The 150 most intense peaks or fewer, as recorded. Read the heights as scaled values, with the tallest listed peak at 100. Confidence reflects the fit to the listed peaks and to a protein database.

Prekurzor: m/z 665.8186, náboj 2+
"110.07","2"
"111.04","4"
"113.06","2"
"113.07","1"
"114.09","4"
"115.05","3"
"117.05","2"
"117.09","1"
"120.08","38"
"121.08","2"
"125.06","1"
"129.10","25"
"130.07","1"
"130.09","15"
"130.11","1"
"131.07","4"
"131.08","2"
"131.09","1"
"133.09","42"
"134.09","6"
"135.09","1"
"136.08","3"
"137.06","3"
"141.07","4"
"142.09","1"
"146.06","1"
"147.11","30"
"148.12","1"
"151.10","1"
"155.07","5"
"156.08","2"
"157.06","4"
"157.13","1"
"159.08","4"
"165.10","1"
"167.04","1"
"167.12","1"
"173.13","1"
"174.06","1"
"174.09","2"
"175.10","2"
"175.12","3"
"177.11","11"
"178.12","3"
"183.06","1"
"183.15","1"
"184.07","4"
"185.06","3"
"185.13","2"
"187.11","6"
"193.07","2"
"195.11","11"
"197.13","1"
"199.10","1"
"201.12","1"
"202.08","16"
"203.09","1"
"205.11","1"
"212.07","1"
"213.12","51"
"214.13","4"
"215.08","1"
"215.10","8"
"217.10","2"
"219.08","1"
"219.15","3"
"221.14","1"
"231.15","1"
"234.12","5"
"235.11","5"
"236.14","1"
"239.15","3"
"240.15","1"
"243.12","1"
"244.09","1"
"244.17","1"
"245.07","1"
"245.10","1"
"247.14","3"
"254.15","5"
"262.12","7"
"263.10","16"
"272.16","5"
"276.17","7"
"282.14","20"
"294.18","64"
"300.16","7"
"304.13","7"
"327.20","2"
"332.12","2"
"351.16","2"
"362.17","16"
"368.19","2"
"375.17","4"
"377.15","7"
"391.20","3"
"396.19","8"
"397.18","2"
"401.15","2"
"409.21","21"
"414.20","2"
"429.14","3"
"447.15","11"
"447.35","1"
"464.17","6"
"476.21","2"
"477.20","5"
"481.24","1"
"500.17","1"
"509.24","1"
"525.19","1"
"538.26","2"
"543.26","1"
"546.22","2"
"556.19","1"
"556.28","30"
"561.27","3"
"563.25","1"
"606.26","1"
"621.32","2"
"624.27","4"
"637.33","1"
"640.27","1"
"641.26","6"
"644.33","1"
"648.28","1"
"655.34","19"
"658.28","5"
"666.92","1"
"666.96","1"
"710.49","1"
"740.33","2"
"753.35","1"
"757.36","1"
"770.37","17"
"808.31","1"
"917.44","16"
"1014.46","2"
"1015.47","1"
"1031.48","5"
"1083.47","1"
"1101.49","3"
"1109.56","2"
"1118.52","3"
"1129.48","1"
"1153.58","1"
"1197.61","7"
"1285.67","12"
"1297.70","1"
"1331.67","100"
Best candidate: [Formyl]-IASNFDVFDFK (confidence 85%)
Modified residues: formylation on the N-terminus | Elemental formula: C63H87N13O19 | Monoisotopic mass: 1329.6241 Da | Error: -1.1 ppm | Explained intensity: 62% | Precursor neutral mass: 1329.623 Da
What each peak is: a1 (114.09) | immonium F (120.08) | immonium F isotope (121.08) | y1-H2O (129.10) | y1-NH3 (130.09) | y1-H2O isotope (130.11) | int AS-CO (131.08) | int AS-H2O (141.07) | b1 (142.09) | y1 (147.11) | y1 isotope (148.12) | int AS (159.08) | int SN-CO (174.09) | int SN-H2O (184.07) | a2 (185.13) | int DV-CO (187.11) | b2-H2O (195.11) | int SN (202.08) | int SN isotope (203.09) | b2 (213.12) | b2 isotope (214.13) | int DV (215.10) | int VF-CO (219.15) | int NF-CO (234.12) | int FD-CO (235.11) | int VF (247.14) | int NF (262.12) | int FD (263.10) | a3 (272.16) | y2-H2O (276.17) | b3-H2O (282.14) | y2 (294.18) | b3 (300.16) | int FDV (362.17) | int NFD (377.15) | y3-H2O (391.20) | b4-H2O (396.19) | y3 (409.21) | b4 (414.20) | int NFDV (476.21) | int DVFD (477.20) | int FDVF (509.24) | y4-H2O (538.26) | b5-H2O (543.26) | y4 (556.28) | b5 (561.27) | y5-H2O (637.33) | y5 (655.34) | b6-H2O (658.28) | y6-NH3 (753.35) | b7-H2O (757.36) | y6 (770.37) | y7 (917.44) | y8-NH3 (1014.46) | y8 (1031.48) | y9-NH3 (1101.49) | y9 (1118.52)

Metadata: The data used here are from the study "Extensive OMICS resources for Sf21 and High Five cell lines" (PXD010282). Organisms in this study: Spodoptera frugiperda and Trichoplusia ni. Sample details: strain: Sf21; material: cells; extract: tryptic peptides, high pH reversed-phase prefractionated; method: MaxQuant Andromeda peak list, HCD FTMS. Protein cleavage by trypsin. These are deconvoluted peaks, so an ion of higher charge, the precursor included, can appear at its 1+ m/z.